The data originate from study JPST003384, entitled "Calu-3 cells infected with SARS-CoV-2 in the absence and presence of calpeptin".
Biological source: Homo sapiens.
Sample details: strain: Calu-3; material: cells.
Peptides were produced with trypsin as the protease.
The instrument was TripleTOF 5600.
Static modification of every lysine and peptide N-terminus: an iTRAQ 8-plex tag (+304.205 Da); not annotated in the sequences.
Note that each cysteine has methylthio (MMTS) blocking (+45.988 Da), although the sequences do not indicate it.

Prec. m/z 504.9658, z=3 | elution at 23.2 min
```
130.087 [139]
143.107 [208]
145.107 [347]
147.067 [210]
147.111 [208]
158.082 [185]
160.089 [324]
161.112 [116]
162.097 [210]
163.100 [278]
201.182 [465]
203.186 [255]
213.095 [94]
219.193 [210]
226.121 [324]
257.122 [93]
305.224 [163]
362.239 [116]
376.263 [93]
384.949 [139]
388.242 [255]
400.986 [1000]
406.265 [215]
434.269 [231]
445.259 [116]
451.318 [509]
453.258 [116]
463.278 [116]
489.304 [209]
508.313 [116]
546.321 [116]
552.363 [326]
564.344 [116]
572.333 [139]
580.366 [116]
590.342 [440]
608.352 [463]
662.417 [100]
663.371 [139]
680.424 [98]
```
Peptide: TTTPQQTK (prob. 98%)
Modified residues: only the fixed ones
Formula: C51[13C]14H113N17[15N]2O21
Theoretical neutral mass: 1511.8769 Da
Matched intensity: 27%
Backbone bonds with an ion: 5 of 7
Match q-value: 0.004
Organism: Homo sapiens
Measured neutral mass: 1511.876 Da
Order not fixed by the main ion series: P4-Q5
Marked peaks: 406.265: b1; 451.318: y1; 489.304: b2-H2O; 552.363: y2; 580.366: a3; 590.342: b3-H2O; 608.352: b3; 662.417: y3-H2O; 680.424: y3